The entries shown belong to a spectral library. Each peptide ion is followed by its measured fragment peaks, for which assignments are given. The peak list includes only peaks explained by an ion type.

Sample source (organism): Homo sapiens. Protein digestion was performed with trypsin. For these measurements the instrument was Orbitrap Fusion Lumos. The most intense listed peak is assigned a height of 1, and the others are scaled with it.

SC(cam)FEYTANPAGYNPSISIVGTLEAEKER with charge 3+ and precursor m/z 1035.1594
1963.000=0.09 y(18)
1742.936=0.29 y(16)
1628.881=0.99 y(15)
1531.822=0.16 y(14)
1444.797=0.19 y(13)
1331.716=0.77 y(12)
1290.653=0.09 y(24)++
1244.688=0.18 y(11)
1209.113=0.13 y(23)++
1158.591=0.11 y(22)++
1131.597=0.77 y(10)
1123.072=0.22 y(21)++
1114.564=0.12 y(10)-NH3
1066.054=0.82 y(20)++
1057.541=0.13 y(20)-NH3++
1032.531=1.00 y(9)
982.000=0.09 y(18)++
975.500=0.14 y(8)
874.461=0.14 y(7)
871.969=0.14 y(16)++
814.948=0.24 y(15)++
761.374=0.19 y(6)
632.335=0.17 y(5)
524.182=0.26 b(4)
506.173=0.08 b(4)-H2O
503.224=0.33 int. PAGYN
496.184=0.09 a(4)
440.182=0.12 int. FEY
437.148=0.11 int. C(cam)FE
432.256=0.11 y(3)
395.139=0.22 b(3)
389.183=0.09 int. PAGY
277.117=0.21 int. FE
248.070=0.52 b(2)
212.102=0.11 int. NP
175.118=0.11 y(1)
Confidence: 0.99

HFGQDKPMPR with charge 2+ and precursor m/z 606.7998
1075.533=0.45 y(9)
928.465=1.00 y(8)
871.447=0.06 y(7)
743.382=0.06 y(6)
628.359=0.48 y(5)
598.296=0.14 p-H2O++ 13C
597.796=0.10 p-H2O++
585.242=0.16 b(5)
538.271=0.27 y(9)++
500.264=0.23 y(4)
464.741=0.04 y(8)++
324.144=0.06 b(3)-H2O
285.134=0.69 b(2)
272.171=0.06 y(2)
257.139=0.47 a(2)
255.146=0.06 y(2)-NH3
175.118=0.08 y(1)
Confidence: 0.99

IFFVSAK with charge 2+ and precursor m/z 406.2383
698.387=0.45 y(6)
551.320=0.70 y(5)
404.251=0.28 y(4)
394.213=0.04 int. FFV
386.240=0.03 y(4)-H2O
334.177=0.09 int. FVS
316.166=0.08 int. FVS-H2O
305.182=0.66 y(3)
295.144=0.20 int. FF
287.172=0.03 y(3)-H2O
267.149=0.16 int. FF-CO
261.160=0.11 b(2)
247.144=0.12 int. FV
233.165=0.59 a(2)
219.149=0.15 int. FV-CO
218.150=0.19 y(2)
200.139=0.03 y(2)-H2O
187.108=0.03 int. VS
147.113=0.21 y(1)
130.086=0.07 y(1)-NH3
129.102=0.13 y(1)-H2O
120.081=1.00 immonium F
Confidence: 0.99